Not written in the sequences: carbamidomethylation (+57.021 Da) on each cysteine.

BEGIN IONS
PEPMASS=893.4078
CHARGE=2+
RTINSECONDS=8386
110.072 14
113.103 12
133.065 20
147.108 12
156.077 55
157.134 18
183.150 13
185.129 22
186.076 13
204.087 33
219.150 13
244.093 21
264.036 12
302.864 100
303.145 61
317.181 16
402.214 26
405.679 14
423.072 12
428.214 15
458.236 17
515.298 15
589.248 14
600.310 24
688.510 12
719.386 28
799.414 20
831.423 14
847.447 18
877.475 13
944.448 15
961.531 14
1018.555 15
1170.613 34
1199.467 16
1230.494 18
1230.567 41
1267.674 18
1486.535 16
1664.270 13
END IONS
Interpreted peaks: 110.072 (imm(H)); 156.077 (y1); 157.134 (a2); 185.129 (b2); 303.145 (y2); 402.214 (y3); 428.214 (b4); 515.298 (y4); 719.386 (y6); 847.447 (y7)
Interpretation: LADQCT[Phospho]GLQGFLVFH (confident)
Formula: C77H117N20O25PS; Matched intensity: 31%; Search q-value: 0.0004; Measured neutral mass: 1784.801 Da; Peptide ends: one end was not made by the enzyme

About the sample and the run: Sample: Homo sapiens. Cryostat sections lysed in SDS/DTT, alkylated, ethanol precipitated; lysines chemically acetylated with NAS-d3 for global/acetylome, or Fe(III)-IMAC phosphopeptide enrichment; tryptic digestion; nanoLC C18 on Q Exactive HF-X, top20 or top15 DDA. Conditions of this sample: material: brain tissue, entorhinal cortex; clinical group: Alzheimer's disease (Braak stage III-IV); extract: Fe(III)-IMAC phosphopeptide enrichment. Protein digestion was performed with trypsin. The spectra were recorded with HCD fragmentation.